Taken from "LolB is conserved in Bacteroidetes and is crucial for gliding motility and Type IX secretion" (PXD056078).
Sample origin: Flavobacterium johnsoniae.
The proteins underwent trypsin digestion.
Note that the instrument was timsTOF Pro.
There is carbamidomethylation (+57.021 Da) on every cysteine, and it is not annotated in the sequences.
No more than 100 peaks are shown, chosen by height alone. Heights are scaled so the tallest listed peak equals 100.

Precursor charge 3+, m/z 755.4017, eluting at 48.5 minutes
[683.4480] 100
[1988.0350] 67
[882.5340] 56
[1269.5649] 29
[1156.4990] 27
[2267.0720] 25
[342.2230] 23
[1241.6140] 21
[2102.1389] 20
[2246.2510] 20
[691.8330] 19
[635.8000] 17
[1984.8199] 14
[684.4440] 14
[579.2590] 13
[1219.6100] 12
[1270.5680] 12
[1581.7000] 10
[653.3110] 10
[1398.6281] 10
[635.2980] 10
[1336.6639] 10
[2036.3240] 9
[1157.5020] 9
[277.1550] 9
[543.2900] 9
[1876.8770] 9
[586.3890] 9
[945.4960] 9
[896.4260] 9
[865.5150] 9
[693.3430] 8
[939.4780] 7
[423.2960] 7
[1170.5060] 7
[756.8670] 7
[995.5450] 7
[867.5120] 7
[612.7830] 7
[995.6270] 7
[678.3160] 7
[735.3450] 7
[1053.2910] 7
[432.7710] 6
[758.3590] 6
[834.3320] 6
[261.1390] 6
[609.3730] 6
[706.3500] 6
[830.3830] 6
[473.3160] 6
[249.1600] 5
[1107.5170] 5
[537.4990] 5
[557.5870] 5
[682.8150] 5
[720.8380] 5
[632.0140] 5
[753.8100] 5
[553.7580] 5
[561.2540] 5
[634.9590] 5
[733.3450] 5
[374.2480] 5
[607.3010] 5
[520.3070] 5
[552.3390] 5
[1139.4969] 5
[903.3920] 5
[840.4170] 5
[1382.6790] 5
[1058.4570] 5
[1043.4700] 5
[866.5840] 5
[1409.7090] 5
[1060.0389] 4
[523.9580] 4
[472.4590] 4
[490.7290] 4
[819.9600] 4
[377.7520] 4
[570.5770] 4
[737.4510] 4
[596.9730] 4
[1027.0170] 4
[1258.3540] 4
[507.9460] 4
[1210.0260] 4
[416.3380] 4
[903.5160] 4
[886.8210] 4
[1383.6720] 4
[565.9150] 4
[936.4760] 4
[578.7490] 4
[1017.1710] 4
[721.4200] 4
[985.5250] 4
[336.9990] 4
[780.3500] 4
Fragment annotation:
a2: 249.1600
b2: 277.1550
y6^2: 342.2230
y7^2: 377.7520
PLVL internal: 423.2960
y4: 473.3160
b9^2: 578.7490
y5: 586.3890
b10^2: 635.2980
y6: 683.4480
b11^2: 691.8330
y7-NH3: 737.4510
y14^2: 819.9600
y8-NH3: 865.5150
y8: 882.5340
y16-NH3^2: 936.4760
y17-H2O^2: 985.5250
y9: 995.6270
b9: 1156.4990
b9 M+1: 1157.5020
b10: 1269.5649
b10 M+1: 1270.5680
b11: 1382.6790
b11 M+1: 1383.6720
y17: 1988.0350
Suggested sequence: YLVYSHDYDLLQAPLVLNK
Conf.: secure
Alternative assignments: nothing close
Modifications: none
Formula: C107H162N24O30
Monoisotopic mass: 2263.1889 Da
Mass error: -2.5 ppm
Matched intensity: 45%
Cleavages seen: 9 of 18
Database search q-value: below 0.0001
Taxon: Flavobacterium johnsoniae
Precursor neutral mass: 2263.183 Da
Residues whose order the peaks leave open: Y1-L2, V3-S5, H6-D9, V16-K19